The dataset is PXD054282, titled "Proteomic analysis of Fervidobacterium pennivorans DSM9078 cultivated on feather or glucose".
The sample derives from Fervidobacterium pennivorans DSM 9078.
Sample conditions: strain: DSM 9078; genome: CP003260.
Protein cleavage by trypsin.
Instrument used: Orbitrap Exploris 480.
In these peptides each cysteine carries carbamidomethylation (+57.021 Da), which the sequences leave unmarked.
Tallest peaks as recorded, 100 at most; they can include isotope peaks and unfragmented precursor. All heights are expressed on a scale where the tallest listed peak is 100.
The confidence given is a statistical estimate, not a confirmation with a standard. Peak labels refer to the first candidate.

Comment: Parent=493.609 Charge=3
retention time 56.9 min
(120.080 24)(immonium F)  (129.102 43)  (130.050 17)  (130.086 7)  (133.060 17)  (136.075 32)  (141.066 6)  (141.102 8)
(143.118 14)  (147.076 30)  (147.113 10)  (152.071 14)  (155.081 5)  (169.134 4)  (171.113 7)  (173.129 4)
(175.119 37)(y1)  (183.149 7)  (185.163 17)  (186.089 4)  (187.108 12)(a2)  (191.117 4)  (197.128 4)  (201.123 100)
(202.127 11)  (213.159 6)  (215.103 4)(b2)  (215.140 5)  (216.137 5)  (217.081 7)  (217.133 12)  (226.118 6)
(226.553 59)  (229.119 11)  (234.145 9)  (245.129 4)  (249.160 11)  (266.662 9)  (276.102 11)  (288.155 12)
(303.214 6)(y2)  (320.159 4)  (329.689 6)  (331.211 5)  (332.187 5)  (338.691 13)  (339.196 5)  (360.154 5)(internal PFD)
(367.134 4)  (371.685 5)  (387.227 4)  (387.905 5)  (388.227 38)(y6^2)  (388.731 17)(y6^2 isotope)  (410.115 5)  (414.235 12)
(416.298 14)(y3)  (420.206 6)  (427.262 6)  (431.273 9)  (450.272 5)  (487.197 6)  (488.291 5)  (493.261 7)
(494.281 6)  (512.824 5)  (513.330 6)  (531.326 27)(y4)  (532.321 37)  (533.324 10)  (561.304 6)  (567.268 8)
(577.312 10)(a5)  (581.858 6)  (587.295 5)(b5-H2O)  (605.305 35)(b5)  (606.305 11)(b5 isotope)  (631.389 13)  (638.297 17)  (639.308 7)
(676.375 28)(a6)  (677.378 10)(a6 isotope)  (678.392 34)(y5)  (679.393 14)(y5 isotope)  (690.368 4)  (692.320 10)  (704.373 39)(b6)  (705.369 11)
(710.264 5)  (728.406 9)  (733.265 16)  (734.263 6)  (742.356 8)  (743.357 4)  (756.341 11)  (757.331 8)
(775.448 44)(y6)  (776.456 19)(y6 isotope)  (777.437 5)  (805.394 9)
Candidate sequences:
1. VDRFSVPFDLKR (0.99)
PTMs: none
Chemical formula: C68H107N19O18
Protein match: Iron only hydrogenase large subunit (Ferpe_0857, H9UBS8)
Location: 344-355
Observed mass: 1477.805 Da